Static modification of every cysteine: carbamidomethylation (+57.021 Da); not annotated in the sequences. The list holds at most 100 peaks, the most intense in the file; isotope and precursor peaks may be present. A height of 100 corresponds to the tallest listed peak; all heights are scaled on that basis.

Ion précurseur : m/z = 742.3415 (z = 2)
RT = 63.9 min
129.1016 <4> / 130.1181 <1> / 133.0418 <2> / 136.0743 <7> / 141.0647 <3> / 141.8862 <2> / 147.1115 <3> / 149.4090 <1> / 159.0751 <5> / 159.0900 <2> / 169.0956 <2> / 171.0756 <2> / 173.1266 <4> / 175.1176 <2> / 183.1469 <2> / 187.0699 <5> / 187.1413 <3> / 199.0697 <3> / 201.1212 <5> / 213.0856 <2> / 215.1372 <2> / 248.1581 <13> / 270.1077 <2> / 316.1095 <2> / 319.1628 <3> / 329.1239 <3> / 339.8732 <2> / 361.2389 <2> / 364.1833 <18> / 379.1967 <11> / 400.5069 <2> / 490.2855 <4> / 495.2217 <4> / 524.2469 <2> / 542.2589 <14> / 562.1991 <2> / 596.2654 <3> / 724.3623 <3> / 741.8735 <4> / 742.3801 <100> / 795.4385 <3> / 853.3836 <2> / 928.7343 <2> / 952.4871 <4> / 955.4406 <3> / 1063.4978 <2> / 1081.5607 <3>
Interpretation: GEESETFDVELTK, probability 99%
Molecular formula: C63H98N14O27; Mass error: -2.8 ppm; Backbone bonds with an ion: 7 of 12; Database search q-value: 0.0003; Protein: Multiple PDZ domain protein (MPDZ, O75970); Species: Homo sapiens; Observed mass: 1482.668 Da; Residues the ladder does not order: G1-E2, S4-E5, T6-V9
Fragment matches:
mz,ion
147.1115,y1+
248.1581,y2+
361.2389,y3+
490.2855,y4+
952.4871,y8+
187.0699,b2+
316.1095,b3+
129.1016,y1-H2O+
159.0751,a2+

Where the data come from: The material is from Homo sapiens. Recorded for this sample: material: retinal pigment epithelium, organelle-enriched fraction; clinical group: no AMD (Minnesota Grading System stage 1). Digestion of the proteins employed trypsin. Data were collected on Orbitrap Fusion Lumos.